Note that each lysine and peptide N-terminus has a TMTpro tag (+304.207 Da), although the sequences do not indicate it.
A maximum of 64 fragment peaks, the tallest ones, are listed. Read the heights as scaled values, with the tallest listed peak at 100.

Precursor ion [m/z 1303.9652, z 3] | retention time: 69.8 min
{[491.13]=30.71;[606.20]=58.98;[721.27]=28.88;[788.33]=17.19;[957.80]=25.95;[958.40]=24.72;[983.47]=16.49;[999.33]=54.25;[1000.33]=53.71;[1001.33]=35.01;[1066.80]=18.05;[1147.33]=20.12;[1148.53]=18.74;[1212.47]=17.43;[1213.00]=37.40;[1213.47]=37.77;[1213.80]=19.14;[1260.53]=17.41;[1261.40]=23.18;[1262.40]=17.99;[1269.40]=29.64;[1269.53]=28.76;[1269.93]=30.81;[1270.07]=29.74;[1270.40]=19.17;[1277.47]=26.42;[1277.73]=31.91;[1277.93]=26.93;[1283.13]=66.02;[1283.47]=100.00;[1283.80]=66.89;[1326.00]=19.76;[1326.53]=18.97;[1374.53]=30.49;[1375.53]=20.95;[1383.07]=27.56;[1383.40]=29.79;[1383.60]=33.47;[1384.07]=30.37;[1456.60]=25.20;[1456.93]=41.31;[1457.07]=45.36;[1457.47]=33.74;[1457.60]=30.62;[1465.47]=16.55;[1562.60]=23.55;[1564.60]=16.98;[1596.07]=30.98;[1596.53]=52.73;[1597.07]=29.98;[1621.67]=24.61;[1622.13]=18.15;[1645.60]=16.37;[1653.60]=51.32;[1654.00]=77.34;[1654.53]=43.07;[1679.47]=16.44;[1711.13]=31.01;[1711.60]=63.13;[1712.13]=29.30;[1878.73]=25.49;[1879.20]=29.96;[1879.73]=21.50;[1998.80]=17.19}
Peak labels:
788.33 y6
999.33 y8
1260.53 y10
491.13 b2
606.20 b3
721.27 b4
957.80 b11++
1066.80 b13++
1213.00 b15++
1269.40 b16++
1326.00 b17++
1383.07 b18++
Assignment: ADN[Deamidated]N[Deamidated]FNKEQQNAFYEILNM[Oxidation]PNLNEEQR 0.25 / ADN[Deamidated]NFNKEQQN[Deamidated]AFYEILNM[Oxidation]PNLNEEQR 0.10
The fragments leave the site open.
Precursor neutral mass: 3908.874 Da

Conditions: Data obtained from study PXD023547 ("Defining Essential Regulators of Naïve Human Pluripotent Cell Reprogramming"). Biological source: Homo sapiens. Sample details: material: pluripotent stem cell chromatin; extract: anti-PCGF3+5 chromatin immunoprecipitation (RIME). The sample was digested using trypsin. Data were collected with CID fragmentation on Orbitrap Fusion Lumos. Fragments were measured at unit resolution, so match them within 0.5 m/z.